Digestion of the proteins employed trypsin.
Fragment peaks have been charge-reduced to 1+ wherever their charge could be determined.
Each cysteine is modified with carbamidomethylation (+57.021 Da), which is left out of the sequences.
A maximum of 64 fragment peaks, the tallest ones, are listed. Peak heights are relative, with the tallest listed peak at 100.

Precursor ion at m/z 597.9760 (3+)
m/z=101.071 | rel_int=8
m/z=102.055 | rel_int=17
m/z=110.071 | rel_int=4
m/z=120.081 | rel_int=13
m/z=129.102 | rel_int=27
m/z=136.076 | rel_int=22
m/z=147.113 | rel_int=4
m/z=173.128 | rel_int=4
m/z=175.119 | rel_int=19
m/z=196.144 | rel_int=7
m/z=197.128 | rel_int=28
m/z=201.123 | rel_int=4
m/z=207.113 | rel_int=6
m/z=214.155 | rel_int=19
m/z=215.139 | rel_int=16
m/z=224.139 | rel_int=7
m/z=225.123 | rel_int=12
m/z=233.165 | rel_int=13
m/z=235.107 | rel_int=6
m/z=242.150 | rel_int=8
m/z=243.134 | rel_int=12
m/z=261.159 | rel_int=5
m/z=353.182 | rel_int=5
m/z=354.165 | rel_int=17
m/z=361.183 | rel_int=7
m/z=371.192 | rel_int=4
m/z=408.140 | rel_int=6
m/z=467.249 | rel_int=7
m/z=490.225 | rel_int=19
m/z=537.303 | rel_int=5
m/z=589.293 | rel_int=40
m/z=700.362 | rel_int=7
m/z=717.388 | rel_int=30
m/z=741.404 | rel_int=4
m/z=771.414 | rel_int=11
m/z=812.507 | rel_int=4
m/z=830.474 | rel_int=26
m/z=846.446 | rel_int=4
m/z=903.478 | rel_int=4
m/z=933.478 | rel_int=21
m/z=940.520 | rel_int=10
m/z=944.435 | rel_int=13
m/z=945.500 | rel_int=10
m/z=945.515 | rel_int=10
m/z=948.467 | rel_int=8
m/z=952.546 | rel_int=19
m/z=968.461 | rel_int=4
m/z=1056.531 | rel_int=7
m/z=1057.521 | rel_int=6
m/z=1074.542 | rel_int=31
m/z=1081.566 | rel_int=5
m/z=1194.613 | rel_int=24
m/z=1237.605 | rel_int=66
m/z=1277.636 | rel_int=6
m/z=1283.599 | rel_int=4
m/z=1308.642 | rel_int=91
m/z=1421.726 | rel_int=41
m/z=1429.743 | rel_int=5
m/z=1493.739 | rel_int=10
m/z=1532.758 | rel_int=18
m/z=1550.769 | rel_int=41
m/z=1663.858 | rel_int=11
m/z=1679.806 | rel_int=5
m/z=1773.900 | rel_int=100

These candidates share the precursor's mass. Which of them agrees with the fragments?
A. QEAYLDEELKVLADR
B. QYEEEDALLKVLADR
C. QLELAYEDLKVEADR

C fits best.

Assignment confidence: high, 99%
Interpreted peaks:
1308.642	y11
1237.605	y10
1421.726	y12
1550.769	y13
589.293	y5
1074.542	y9
717.388	y6
830.474	y7
136.076	immonium Y
214.155	a2
490.225	y4
175.119	y1
1532.758	y13-H2O
354.165	b3-NH3
102.055	immonium E
215.139	internal LE-CO
944.435	b8-H2O
243.134	internal LE
225.123	b2-NH3
1663.858	y14
945.500	y8
242.150	b2
101.071	a1
467.249	b4-NH3
1056.531	y9-H2O
361.183	y3
224.139	b2-H2O
700.362	b6-H2O
1057.521	b9-H2O
408.140	internal YED
235.107	internal AY
207.113	internal AY-CO
537.303	b5-H2O
353.182	b3-H2O
371.192	b3